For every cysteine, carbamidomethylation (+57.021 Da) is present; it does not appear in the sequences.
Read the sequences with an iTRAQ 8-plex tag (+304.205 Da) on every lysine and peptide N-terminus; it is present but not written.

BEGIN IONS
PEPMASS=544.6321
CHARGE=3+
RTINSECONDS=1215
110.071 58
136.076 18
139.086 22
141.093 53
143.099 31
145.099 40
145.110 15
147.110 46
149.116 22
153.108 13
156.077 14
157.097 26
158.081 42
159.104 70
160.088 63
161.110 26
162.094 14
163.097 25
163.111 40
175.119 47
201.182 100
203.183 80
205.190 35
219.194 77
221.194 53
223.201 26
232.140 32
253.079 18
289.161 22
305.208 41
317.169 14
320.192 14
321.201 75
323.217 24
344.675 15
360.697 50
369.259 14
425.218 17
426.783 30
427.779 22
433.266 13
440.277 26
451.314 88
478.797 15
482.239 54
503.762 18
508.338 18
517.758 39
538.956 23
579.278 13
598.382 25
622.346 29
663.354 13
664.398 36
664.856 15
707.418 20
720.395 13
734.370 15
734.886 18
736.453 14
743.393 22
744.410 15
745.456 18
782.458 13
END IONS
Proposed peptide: RSGDENAFK - probable, 95%
Error: -8.8 ppm
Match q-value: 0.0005
Precursor neutral mass: 1630.874 Da
Cleavage: one end was not made by the enzyme
Residues whose order the peaks leave open: R1-D4
Fragment annotation: 451.314 = y1, 598.382 = y2, 720.395 = b4, 360.697 = b4 2+, 425.218 = b5 2+, 482.239 = b6 2+, 517.758 = b7 2+, 538.956 = prec-NH3 3+, 305.208 = tag ion

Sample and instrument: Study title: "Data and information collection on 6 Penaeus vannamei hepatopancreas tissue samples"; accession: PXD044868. Biological source: Penaeus vannamei. The sample: material: hepatopancreas; treatment: white spot syndrome virus infection; time: 12 h post infection. Proteolysis: trypsin. These spectra were measured on Q Exactive HF.